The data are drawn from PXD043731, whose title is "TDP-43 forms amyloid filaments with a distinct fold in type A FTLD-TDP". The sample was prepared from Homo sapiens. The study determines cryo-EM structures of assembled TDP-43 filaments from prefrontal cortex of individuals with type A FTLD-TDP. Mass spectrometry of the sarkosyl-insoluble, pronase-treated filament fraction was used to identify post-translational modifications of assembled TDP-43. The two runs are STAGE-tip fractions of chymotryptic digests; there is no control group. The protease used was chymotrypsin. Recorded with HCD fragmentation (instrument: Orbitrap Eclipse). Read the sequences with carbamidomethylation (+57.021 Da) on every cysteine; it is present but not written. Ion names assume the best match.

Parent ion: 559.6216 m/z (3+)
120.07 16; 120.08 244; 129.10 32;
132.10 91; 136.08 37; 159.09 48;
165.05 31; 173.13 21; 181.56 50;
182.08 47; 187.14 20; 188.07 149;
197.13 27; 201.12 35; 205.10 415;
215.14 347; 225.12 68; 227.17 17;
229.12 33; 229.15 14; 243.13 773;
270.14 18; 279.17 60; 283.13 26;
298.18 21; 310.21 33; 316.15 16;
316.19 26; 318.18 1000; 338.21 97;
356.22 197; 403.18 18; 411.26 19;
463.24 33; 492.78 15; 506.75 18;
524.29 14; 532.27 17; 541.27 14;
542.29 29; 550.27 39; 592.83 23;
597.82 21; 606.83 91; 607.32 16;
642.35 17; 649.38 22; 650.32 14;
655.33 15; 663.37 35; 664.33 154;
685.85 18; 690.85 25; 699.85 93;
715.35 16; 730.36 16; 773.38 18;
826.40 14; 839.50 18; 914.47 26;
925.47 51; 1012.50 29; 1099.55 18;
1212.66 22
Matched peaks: F immonium 120.08, y1 132.10, y2 279.17, b9²⁺ 463.24, b10²⁺ 506.75, b11-H2O²⁺ 541.27, b11²⁺ 550.27, b12-H2O²⁺ 597.82, b13-H2O²⁺ 655.33, b13²⁺ 664.33, b14-H2O²⁺ 690.85, b14²⁺ 699.85, b15²⁺ 773.38, b8 826.40, b9 925.47, b10 1012.50, b11 1099.55
Likeliest peptide: GPGKKNDEVSSLDAFL
Confidence: high, 90%
Mods: none | Explained intensity: 19% | Cleavages seen: 7 of 15 | Protein match: Excitatory amino acid transporter 2 (SLC1A2, P43004) | Residues whose order the peaks leave open: G1-E8, L12-D13